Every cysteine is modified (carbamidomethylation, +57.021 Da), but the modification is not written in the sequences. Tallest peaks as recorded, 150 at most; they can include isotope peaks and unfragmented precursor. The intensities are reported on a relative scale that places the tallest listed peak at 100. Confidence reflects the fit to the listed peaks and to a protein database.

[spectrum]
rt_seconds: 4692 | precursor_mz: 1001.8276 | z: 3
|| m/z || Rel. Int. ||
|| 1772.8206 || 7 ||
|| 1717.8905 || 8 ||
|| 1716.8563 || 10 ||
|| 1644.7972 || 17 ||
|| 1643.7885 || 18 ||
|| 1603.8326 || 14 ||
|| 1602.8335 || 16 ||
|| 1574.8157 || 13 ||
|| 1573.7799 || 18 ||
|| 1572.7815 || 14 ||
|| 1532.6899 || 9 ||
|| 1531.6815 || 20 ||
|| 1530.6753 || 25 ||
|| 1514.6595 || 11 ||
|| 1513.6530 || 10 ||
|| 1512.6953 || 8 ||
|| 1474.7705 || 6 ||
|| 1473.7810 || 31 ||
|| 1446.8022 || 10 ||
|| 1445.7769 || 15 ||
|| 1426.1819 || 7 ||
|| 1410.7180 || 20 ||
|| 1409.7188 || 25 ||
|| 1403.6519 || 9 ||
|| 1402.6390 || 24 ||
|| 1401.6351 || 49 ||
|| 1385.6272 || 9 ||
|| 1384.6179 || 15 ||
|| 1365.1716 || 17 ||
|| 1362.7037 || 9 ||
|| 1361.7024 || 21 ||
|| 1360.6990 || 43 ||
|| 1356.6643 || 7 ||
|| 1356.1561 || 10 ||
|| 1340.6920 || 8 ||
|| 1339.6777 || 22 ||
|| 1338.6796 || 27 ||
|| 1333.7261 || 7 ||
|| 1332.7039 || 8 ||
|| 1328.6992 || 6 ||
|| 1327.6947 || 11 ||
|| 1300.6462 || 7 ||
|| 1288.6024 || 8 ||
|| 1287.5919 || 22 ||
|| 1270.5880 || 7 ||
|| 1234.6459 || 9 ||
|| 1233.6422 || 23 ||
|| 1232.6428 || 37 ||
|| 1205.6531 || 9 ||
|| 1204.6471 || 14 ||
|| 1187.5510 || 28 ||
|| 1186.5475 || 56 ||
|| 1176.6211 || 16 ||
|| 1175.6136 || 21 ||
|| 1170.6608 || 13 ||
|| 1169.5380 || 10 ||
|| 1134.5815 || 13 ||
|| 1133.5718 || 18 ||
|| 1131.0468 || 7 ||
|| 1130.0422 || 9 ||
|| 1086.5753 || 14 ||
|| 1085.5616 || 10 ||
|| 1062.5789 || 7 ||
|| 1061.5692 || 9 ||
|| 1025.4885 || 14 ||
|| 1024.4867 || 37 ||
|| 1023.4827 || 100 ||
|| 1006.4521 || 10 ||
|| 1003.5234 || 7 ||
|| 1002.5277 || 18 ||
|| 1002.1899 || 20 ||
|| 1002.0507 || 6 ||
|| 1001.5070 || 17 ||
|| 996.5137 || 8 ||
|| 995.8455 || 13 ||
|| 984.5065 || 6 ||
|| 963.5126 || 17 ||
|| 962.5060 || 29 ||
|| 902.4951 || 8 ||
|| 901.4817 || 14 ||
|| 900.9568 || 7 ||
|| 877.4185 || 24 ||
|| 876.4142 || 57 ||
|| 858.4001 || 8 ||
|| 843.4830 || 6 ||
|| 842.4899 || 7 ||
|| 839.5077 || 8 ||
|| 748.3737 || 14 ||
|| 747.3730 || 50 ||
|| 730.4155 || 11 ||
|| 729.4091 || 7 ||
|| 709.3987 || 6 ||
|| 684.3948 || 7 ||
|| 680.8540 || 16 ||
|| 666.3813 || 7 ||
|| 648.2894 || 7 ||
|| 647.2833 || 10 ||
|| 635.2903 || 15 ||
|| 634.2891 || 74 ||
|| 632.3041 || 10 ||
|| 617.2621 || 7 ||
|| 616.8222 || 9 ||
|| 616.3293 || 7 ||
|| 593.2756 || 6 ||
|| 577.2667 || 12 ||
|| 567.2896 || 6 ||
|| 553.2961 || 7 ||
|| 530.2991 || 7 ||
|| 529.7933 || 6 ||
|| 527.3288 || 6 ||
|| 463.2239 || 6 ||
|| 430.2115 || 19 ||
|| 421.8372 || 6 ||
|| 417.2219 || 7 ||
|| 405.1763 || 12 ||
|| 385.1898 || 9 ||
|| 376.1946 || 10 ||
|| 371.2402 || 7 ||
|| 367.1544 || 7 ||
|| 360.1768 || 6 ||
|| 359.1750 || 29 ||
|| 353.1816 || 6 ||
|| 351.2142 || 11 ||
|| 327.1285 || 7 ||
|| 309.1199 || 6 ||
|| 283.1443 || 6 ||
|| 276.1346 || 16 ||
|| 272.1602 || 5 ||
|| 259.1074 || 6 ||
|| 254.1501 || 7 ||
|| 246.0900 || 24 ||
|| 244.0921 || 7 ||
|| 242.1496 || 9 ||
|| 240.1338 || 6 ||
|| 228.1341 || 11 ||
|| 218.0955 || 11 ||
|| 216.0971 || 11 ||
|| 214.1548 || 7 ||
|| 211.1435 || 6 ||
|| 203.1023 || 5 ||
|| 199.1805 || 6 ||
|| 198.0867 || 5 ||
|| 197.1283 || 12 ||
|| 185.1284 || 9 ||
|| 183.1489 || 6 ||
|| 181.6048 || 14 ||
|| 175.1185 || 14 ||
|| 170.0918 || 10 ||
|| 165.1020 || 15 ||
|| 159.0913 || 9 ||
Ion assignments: y1 +R = 175.12 | y3 +SN = 376.19 | y4 +S = 463.22 | y5 +N = 577.27 | y6 +G = 634.29 | y7 +L = 747.37 | y8 +E = 876.41 | y9 +F = 1023.48 | y10 +Y = 1186.55 | y11 +T = 1287.59 | y12 +N = 1401.64 | y13 +E = 1530.68 | y19²⁺ = 1130.04 | b2 +FQ = 276.13 | b3 +E = 405.18 | b5 +NL = 632.30 | b7 +IR = 901.48 | b9 +TM = 1133.57 | b9²⁺ = 567.29 | b10 +V = 1232.64 | b10²⁺ = 616.82 | b11 +Q = 1360.70 | b11²⁺ = 680.85 | b12 +I = 1473.78 | b13 +E = 1602.83 | b14 +N = 1716.86 | y6-NH3 = 617.26 | y8-H2O = 858.40 | y9-NH3 = 1006.45 | y12-NH3 = 1384.62 | y13-NH3 = 1513.65 | y23-NH3²⁺ = 1356.16 | b2-NH3 = 259.11 | b15-NH3²⁺ = 900.96 | a10 = 1204.65 | a11 = 1332.70 | internal-NT-H2O = 198.09 | internal-QI-CO = 214.15 | internal-NT = 216.10 | internal-NL = 228.13 | internal-QI = 242.15 | internal-EN = 244.09 | internal-MVQ = 359.18 | internal-IRT = 371.24 | internal-MVQ+i = 360.18 | y6+i = 635.29 | y7+i = 748.37 | y8+i = 877.42 | y9+i = 1024.49 | y9+2i = 1025.49 | b9+i = 1134.58 | y10+i = 1187.55 | a10+i = 1205.65 | b10+i = 1233.64 | b10+2i = 1234.65 | y11+i = 1288.60 | y23-NH3²⁺+i = 1356.66 | b11+i = 1361.70 | b11+2i = 1362.70 | y12-NH3+i = 1385.63 | y12+i = 1402.64 | y12+2i = 1403.65 | y13-NH3+i = 1514.66 | y13+i = 1531.68 | y13+2i = 1532.69 | b13+i = 1603.83
Proposed sequence: FQENLIRTMVQIENTYFELGNSSNR - 0.99
Mods: none
Chemical formula: C130H203N37O43S
Error: +1.8 ppm
Bonds covered: 20 of 24
Protein: TRPL translocation defect protein 14 (Ttd14, Q7K556)
Location: 125-149
Organism: Drosophila melanogaster

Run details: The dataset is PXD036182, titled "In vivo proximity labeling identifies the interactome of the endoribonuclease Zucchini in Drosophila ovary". Species of origin: Drosophila melanogaster. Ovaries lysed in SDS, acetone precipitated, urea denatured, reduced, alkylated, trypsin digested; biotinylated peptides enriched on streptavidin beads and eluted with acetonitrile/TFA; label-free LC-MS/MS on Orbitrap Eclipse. Recorded for this sample: material: ovary; genotype: transgenic Zucchini-TurboID; treatment: bait: Zucchini-TurboID; extract: streptavidin-enriched biotinylated peptides. Enzyme used for proteolysis: trypsin. Fragment spectra were generated by HCD and measured on Orbitrap Eclipse.